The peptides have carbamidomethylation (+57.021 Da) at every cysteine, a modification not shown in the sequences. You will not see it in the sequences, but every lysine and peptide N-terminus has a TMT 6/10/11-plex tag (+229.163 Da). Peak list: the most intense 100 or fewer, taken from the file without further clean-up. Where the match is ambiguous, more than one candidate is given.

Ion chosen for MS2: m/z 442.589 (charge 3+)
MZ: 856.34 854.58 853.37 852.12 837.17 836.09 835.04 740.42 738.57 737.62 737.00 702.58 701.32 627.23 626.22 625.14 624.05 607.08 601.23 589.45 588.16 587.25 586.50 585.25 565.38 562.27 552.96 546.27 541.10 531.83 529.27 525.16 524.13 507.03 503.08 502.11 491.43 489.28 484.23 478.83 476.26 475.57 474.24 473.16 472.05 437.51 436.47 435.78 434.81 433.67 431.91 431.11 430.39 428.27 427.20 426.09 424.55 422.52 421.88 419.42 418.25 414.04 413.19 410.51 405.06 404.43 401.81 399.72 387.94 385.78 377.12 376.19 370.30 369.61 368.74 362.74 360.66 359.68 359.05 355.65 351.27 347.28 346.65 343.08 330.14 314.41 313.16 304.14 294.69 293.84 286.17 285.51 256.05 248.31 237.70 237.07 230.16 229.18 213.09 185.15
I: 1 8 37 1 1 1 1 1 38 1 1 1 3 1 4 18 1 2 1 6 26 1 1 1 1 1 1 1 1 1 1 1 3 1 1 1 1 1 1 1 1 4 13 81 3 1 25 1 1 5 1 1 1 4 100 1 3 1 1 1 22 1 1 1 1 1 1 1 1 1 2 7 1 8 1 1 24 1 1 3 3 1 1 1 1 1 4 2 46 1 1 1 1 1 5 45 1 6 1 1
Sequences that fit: {"M(ox)FTIDPK": "99%"}
PTMs: oxidation on M1 | Chemical formula: C55[13C]8H102N10[15N]2O16S | Theoretical neutral mass: 1324.7467 Da
Peak annotations: 376.19: y1+, 473.16: y2+, 237.07: y2++, 588.16: y3+, 294.69: y3++, 701.32: y4+, 351.27: y4++, 524.13: b2+, 625.14: b3+, 369.61: b4++, 853.37: b5+, 427.20: b5++, 360.66: b4-H2O++, 418.25: b5-H2O++, 436.47: precursor-H2O+++, 474.24: y2+ iso1, 525.16: b2+ iso1, 626.22: b3+ iso1

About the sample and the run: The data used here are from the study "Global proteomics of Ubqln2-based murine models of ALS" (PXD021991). The study covers Homo sapiens and Mus musculus. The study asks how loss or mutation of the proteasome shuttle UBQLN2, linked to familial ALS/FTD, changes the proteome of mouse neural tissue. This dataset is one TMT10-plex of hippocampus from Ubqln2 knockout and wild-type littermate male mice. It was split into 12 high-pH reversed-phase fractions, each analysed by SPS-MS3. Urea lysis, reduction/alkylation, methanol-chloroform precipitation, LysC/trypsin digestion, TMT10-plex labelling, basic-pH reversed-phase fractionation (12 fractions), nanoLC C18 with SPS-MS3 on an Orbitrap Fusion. Sample conditions: material: hippocampus; tmt channels: Ubqln2 knockout and wild type littermates mixed; method: TMT10-plex SPS-MS3, Orbitrap Fusion; fraction: 5. Proteins were proteolysed with trypsin. The experiment used CID for fragmentation. Fragment tolerance: 0.5 m/z.